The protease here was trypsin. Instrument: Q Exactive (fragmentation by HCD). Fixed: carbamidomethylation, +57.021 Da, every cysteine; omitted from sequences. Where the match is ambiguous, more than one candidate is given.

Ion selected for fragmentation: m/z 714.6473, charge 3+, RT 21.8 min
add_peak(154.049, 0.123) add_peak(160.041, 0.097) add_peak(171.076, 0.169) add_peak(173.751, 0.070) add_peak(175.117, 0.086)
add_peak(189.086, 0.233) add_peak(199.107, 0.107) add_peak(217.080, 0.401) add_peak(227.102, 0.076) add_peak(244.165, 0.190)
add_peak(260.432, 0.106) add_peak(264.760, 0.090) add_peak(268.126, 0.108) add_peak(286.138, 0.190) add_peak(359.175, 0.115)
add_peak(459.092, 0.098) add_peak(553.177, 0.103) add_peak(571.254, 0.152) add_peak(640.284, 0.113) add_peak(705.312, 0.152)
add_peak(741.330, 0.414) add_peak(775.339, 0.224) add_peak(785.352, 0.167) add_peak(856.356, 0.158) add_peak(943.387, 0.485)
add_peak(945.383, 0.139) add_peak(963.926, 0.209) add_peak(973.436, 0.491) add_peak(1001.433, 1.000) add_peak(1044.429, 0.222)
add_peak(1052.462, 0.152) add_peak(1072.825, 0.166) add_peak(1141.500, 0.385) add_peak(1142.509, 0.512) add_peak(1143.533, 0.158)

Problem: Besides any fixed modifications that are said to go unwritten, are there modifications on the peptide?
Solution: No, nothing to report.

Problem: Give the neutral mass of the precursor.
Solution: Computed: 2140.920 Da. Method: (m/z − 1.00728) × 3.

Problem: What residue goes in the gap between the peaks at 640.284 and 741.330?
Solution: The gap amounts to 101.046; the matching residue is threonine (T) at residue mass 101.048.

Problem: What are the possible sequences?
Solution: SELCREPEPTSDTCGFTR (99%)

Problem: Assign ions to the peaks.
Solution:
m/z 175.117: y1+
m/z 189.086: a2+
m/z 199.107: internal PT
m/z 217.080: b2+
m/z 227.102: internal EP
m/z 268.126: internal PTS-H2O
m/z 286.138: internal PTS
m/z 571.254: y10++
m/z 640.284: y5+
m/z 741.330: y6+
m/z 775.339: b6+
m/z 856.356: y7+
m/z 943.387: y8+
m/z 973.436: a8+
m/z 1001.433: b8+
m/z 1044.429: y9+
m/z 1141.500: y10+
m/z 1142.509: y10+ isotope

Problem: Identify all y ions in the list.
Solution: y1, y5, y6, y7, y8, y9 and y10.

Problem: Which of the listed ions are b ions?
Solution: b2, b6 and b8.

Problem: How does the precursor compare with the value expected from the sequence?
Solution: The error is +2.2 ppm relative to the theoretical m/z of 714.6457.